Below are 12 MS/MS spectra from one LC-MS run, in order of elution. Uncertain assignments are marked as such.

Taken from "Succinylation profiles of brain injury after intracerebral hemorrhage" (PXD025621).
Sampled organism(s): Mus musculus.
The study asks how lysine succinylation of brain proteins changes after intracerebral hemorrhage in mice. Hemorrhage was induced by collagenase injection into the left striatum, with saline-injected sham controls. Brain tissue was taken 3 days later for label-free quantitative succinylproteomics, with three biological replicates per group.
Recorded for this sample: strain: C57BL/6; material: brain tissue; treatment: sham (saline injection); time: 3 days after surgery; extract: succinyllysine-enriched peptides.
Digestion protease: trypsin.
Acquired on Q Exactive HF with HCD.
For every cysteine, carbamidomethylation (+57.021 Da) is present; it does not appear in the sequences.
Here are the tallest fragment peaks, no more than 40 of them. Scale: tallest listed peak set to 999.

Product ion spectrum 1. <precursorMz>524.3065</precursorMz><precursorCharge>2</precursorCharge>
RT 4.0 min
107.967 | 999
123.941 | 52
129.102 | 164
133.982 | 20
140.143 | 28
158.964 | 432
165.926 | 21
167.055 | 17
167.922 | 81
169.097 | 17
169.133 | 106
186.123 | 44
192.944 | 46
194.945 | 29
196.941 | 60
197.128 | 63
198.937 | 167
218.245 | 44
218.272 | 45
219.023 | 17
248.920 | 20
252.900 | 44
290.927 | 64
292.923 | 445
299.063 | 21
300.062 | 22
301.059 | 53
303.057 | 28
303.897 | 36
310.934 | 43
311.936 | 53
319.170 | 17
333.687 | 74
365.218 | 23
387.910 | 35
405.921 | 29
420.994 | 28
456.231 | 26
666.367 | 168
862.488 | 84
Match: GKPVPIHGSR, probability 60%
Neutral mass: 1046.598 Da
Interpreted peaks: 319.170 -> y3, 456.231 -> y4, 666.367 -> y6, 333.687 -> y6 2+, 862.488 -> y8, 186.123 -> b2, 169.097 -> b2-NH3

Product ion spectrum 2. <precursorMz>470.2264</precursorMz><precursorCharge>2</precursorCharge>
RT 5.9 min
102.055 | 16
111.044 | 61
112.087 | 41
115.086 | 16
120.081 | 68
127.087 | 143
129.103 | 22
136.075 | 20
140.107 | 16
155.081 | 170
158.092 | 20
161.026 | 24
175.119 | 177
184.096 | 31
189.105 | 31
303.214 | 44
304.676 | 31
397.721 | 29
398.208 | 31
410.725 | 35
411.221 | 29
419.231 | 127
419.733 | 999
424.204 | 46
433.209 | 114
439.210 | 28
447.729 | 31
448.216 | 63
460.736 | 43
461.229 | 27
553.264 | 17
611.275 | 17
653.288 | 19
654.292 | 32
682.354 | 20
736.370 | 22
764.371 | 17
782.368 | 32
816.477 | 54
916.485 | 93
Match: none found
Neutral mass: 938.438 Da

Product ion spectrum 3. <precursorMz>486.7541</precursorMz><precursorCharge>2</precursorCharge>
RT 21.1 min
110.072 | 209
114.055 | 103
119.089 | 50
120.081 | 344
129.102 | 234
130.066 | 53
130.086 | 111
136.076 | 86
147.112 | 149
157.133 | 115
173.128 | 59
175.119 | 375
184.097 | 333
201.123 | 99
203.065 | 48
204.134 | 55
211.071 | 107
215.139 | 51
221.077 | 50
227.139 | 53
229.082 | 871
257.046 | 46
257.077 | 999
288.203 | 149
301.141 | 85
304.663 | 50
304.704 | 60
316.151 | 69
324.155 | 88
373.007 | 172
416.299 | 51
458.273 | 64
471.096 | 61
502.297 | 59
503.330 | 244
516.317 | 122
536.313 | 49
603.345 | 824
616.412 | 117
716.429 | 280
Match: unidentified
Neutral mass: 971.494 Da

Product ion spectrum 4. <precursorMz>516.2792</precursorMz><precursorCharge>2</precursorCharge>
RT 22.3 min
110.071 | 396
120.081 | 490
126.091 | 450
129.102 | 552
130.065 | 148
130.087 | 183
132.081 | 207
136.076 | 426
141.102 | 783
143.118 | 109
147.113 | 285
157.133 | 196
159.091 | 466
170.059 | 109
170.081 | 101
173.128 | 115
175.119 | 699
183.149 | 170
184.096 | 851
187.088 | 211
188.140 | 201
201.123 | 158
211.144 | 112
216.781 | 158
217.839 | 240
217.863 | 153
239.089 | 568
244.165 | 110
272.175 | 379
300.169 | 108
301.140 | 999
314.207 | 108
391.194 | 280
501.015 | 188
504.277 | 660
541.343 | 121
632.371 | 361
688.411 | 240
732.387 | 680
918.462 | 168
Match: LWK[+100.0160]ISER, probability 90%
Formula: C47H74N12O14; Neutral mass: 1030.544 Da
Interpreted peaks: 175.119 -> y1, 391.194 -> y3, 504.277 -> y4, 732.387 -> y5, 918.462 -> y6, 300.169 -> b2, 272.175 -> a2, 159.091 -> imm(W)

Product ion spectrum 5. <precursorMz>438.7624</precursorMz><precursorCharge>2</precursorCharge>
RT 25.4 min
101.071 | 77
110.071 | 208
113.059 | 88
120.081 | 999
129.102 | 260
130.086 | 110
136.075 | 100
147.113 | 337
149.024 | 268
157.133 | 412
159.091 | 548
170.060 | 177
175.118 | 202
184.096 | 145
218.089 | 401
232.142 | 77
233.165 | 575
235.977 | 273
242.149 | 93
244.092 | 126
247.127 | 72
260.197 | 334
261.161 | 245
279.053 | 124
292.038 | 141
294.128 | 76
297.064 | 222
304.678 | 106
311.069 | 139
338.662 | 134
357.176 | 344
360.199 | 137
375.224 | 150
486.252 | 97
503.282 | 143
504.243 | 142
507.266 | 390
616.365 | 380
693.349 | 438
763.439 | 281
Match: IFLQDIK, probability 98%
Formula: C42H69N9O11; Protein match: Ferritin heavy chain (Fth1, P09528); Taxon: Mus musculus; Neutral mass: 875.510 Da
Interpreted peaks: 147.113 -> y1, 260.197 -> y2, 375.224 -> y3, 503.282 -> y4, 616.365 -> y5, 763.439 -> y6, 261.161 -> b2, 129.102 -> y1-H2O, 130.086 -> y1-NH3, 486.252 -> y4-NH3, 233.165 -> a2, 357.176 -> int(LQD), 504.243 -> int(FLQD), 101.071 -> imm(Q), 120.081 -> imm(F)

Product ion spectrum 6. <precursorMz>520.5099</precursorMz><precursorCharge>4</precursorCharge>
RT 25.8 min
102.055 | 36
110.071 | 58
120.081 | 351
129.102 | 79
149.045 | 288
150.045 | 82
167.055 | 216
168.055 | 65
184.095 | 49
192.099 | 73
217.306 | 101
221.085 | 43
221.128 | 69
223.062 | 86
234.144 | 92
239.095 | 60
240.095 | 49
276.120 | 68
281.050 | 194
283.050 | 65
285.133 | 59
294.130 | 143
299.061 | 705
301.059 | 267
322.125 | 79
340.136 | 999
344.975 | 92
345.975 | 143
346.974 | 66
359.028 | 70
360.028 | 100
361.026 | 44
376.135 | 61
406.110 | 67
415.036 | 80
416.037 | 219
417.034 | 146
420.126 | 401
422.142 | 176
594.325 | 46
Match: no reliable match
Neutral mass: 2078.010 Da

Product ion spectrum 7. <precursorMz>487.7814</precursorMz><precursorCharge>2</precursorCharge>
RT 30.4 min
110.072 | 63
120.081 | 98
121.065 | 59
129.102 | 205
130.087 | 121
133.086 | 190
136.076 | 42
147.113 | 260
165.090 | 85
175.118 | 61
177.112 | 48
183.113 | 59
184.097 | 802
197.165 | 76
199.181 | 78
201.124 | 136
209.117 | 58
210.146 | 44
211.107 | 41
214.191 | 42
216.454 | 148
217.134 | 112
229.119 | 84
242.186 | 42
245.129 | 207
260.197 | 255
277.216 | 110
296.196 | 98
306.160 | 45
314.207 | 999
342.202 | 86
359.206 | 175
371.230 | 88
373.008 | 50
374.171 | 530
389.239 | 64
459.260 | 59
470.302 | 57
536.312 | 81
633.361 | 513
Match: K[+100.0160]LPFEIK, probability 95%
Formula: C47H75N9O13; Protein match: Aspartate--tRNA ligase, mitochondrial (Dars2, Q8BIP0); Taxon: Mus musculus; Neutral mass: 973.548 Da
Interpreted peaks: 147.113 -> y1, 260.197 -> y2, 389.239 -> y3, 536.312 -> y4, 633.361 -> y5, 342.202 -> b2, 129.102 -> y1-H2O, 130.087 -> y1-NH3, 242.186 -> y2-H2O, 371.230 -> y3-H2O, 201.124 -> a1, 314.207 -> a2, 217.134 -> int(PF-CO), 245.129 -> int(PF), 374.171 -> int(PFE), 120.081 -> imm(F)

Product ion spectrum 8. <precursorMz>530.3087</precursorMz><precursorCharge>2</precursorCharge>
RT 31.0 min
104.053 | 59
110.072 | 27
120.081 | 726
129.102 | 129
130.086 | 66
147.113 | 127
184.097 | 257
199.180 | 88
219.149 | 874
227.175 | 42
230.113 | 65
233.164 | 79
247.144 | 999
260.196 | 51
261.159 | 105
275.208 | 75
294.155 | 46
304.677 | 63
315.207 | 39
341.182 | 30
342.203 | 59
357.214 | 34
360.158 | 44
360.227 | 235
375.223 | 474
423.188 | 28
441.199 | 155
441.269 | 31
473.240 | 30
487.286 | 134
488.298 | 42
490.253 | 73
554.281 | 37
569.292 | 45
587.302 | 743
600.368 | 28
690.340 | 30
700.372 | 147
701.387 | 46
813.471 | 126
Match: VFLLPDK[+100.0160]K, probability 95%
Formula: C51H82N10O14; Neutral mass: 1058.603 Da
Interpreted peaks: 147.113 -> y1, 375.223 -> y2, 490.253 -> y3, 587.302 -> y4, 294.155 -> y4 2+, 813.471 -> y6, 247.144 -> b2, 360.227 -> b3, 129.102 -> y1-H2O, 130.086 -> y1-NH3, 357.214 -> y2-H2O, 569.292 -> y4-H2O, 219.149 -> a2, 199.180 -> int(LL-CO), 227.175 -> int(LL), 233.164 -> int(FL-CO), 261.159 -> int(FL), 441.199 -> int(PDK[+100.0160]), 554.281 -> int(LPDK[+100.0160]), 120.081 -> imm(F)

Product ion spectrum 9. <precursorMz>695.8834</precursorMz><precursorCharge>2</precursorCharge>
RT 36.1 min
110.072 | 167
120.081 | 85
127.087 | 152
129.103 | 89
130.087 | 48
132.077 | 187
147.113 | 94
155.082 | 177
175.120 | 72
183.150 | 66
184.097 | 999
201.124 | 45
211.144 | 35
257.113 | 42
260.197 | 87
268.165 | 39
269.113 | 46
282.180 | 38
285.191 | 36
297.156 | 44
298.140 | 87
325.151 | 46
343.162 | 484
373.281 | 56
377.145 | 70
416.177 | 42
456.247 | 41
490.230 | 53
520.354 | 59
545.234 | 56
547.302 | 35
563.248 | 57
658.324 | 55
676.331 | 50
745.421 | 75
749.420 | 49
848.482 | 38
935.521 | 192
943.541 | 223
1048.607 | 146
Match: K[+100.0160]NLAYVDNILK, probability 80%
Neutral mass: 1389.752 Da
Interpreted peaks: 147.113 -> y1, 260.197 -> y2, 373.281 -> y3, 935.521 -> y8, 1048.607 -> y9, 343.162 -> b2, 456.247 -> b3, 129.103 -> y1-H2O, 130.087 -> y1-NH3, 325.151 -> b2-H2O, 201.124 -> a1

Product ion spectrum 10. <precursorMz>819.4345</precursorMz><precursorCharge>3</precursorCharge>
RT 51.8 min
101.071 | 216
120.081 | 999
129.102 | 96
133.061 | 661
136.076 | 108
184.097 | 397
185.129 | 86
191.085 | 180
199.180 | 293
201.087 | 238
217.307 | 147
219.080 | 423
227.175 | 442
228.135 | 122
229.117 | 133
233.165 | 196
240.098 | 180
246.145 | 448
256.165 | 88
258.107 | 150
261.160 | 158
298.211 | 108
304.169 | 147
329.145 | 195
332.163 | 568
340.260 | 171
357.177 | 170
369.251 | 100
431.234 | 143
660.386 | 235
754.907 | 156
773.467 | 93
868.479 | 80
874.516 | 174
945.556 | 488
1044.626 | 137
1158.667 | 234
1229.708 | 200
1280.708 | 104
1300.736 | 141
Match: QQLEM[+15.9949]PLVLDLDLTQQMRLR, probability 35%; else TIDNFGASGGNLHQKNLCLRLK, probability 15%; else QQLEMPLVLDLDLTQQM[+15.9949]RLR, probability 15%
Neutral mass: 2455.282 Da
Interpreted peaks (first sequence): 240.098 -> b2-NH3, 101.071 -> a1

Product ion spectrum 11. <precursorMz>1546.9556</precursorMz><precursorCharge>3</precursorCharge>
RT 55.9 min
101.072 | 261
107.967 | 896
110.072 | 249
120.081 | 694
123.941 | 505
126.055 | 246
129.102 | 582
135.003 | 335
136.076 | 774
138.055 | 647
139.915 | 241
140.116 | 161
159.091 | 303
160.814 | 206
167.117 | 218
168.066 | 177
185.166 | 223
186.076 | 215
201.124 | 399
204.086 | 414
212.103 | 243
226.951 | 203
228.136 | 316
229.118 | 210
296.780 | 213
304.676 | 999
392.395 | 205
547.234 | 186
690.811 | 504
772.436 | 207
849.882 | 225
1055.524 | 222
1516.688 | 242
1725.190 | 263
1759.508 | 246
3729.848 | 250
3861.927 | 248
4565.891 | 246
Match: none found
Neutral mass: 4637.845 Da

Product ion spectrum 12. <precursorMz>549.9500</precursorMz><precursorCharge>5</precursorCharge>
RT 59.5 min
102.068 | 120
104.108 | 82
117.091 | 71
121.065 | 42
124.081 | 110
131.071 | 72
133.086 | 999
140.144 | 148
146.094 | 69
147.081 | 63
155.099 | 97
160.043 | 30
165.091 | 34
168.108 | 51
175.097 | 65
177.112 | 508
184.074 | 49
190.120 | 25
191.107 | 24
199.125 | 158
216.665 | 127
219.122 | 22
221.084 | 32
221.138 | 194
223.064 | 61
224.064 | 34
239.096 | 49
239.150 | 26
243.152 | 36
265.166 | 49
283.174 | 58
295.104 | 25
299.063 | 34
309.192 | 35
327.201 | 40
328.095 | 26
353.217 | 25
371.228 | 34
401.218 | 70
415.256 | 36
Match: no peptide assigned
Neutral mass: 2744.714 Da